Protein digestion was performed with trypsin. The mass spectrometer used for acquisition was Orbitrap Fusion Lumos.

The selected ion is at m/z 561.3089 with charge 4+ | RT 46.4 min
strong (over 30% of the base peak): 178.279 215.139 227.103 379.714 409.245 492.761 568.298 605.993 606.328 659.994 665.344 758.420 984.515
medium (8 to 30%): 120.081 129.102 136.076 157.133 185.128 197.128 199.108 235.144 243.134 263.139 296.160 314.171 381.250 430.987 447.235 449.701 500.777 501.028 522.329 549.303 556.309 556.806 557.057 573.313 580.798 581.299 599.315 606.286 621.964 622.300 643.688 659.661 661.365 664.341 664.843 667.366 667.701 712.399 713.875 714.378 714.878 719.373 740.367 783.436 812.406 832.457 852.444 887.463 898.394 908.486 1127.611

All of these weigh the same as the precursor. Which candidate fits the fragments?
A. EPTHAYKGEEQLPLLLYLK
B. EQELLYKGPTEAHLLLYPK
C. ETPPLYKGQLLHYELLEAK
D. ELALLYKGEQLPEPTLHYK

D, ELALLYKGEQLPEPTLHYK.

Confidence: very strong, 99%
Peaks accounted for: 129.102 y(1)-H2O; 136.076 imm(Y); 157.133 int. LA-CO; 185.128 int. LA; 199.108 int. PT; 215.139 a(2); 227.103 int. PE; 243.134 b(2); 296.160 b(3)-H2O; 314.171 b(3); 379.714 y(6) 2+; 409.245 b(4)-H2O; 447.235 y(3); 492.761 y(8) 2+; 500.777 y(17) 4+; 501.028 y(17) 4+ iso1; 522.329 b(5)-H2O; 549.303 y(9) 2+; 556.806 precursor-H2O 4+; 557.057 precursor-NH3 4+; 568.298 y(14) 3+; 573.313 b(10) 2+; 605.993 y(15) 3+; 606.328 y(15) 3+ iso1; 643.688 y(16) 3+; 661.365 y(5); 667.366 y(17) 3+; 667.701 y(17) 3+ iso1; 758.420 y(6); 887.463 y(7); 908.486 y(15) 2+; 984.515 y(8); 1127.611 b(10)-H2O